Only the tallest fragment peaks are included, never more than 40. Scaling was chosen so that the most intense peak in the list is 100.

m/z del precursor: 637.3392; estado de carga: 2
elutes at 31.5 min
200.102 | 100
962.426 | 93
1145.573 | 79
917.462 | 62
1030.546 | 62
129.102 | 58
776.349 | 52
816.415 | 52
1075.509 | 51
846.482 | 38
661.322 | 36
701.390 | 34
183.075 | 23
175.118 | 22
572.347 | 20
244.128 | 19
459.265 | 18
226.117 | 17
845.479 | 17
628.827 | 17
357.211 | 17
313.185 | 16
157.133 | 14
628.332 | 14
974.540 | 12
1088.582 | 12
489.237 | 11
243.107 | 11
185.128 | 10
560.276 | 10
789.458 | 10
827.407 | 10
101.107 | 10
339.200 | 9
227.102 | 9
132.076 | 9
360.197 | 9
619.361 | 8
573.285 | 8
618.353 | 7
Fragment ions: a1 at 101.107, y1 at 175.118, b2-H2O at 226.117, b2-NH3 at 227.102, b2 at 244.128, b3-H2O at 339.200, b3 at 357.211, y3 at 360.197, y4 at 459.265, y5 at 572.347, b5 at 573.285, prec-H2O^2 at 628.332, prec-NH3^2 at 628.827, y6 at 701.390, y7 at 816.415, y8 at 917.462, y9 at 1030.546, y10 at 1145.573
Ranking:
  KDLTDEIVNAR, probability 0.99
PTMs: none | Molecular formula: C53H92N16O20 | Matched intensity: 44% | Bonds covered: 9 of 10 | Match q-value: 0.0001 | Protein match: Major antigen-like (LOC116302485, A0A6P8ILG1) | Peptide ends: one end was not made by the enzyme

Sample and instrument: Origin (species): Actinia fragacea. Recorded for this sample: extract: SDT buffer protein extract, trypsin digest. Proteolysis was carried out with trypsin. Which instrument and fragmentation? Q Exactive HF and HCD.